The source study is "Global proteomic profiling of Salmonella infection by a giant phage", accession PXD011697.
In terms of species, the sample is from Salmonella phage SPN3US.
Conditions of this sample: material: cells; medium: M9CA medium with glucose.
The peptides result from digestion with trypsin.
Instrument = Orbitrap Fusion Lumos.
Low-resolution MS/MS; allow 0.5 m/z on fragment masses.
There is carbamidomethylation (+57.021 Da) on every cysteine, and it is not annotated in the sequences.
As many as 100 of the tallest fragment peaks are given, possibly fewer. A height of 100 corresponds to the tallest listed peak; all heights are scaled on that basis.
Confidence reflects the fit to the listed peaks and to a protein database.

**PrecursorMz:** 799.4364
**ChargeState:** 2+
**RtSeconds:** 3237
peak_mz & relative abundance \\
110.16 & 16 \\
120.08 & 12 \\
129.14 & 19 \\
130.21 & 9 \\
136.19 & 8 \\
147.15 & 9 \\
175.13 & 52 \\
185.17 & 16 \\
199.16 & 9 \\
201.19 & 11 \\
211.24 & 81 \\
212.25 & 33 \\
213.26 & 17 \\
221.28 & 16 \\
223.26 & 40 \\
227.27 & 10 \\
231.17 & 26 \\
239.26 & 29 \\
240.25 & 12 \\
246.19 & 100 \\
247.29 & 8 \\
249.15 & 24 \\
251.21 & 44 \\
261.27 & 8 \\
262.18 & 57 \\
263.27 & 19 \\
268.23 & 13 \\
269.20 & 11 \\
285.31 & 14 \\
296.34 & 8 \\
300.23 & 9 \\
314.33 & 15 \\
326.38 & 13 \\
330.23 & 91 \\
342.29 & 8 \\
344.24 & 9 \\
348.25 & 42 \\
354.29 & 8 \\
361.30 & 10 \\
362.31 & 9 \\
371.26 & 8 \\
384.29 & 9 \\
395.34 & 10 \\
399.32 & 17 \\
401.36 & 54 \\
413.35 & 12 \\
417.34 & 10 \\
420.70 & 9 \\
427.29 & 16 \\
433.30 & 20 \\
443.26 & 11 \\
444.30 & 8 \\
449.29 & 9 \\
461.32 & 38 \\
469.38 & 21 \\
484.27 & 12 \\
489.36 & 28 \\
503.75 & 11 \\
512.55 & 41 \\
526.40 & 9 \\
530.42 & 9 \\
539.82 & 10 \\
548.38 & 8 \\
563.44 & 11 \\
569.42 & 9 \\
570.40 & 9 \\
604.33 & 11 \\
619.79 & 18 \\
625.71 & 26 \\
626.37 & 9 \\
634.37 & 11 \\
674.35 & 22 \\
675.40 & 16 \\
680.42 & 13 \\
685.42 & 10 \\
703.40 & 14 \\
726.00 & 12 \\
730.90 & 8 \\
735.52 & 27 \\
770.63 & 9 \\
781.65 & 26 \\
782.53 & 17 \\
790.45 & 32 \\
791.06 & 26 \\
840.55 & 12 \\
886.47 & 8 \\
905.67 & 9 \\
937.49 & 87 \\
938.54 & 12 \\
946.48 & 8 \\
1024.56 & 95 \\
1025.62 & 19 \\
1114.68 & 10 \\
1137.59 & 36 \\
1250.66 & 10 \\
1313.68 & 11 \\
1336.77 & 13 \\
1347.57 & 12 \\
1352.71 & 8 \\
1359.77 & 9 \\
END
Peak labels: 175.13 = y1+ +R, 246.19 = y2+ +A, 361.30 = y3+ +D, 489.36 = y4+ +K, 604.33 = y5+ +N(+0.98), 703.40 = y6+ +V, 840.55 = y7+ +H, 937.49 = y8+ +P, 469.38 = y8++, 1024.56 = y9+ +S, 1137.59 = y10+ +I, 569.42 = y10++, 1250.66 = y11+ +L, 726.00 = y13++ +TV, 249.15 = b2+ +FT, 348.25 = b3+ +V, 461.32 = b4+ +L, 1352.71 = b12+, 685.42 = y6-H2O+, 231.17 = b2-H2O+, 330.23 = b3-H2O+, 443.26 = b4-H2O+, 433.30 = a4+, 790.45 = precursor-H2O++, 110.16 = imm H, 938.54 = y8+ isotope, 1025.62 = y9+ isotope
Potential peptides:
- FTVLISPHVN(+0.98)KDAR | 0.98
Modifications: deamidation on N10 | Chemical formula: C72H116N20O21 | Share of listed intensity explained: 42% | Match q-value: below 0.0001 | Residues the ladder does not order: none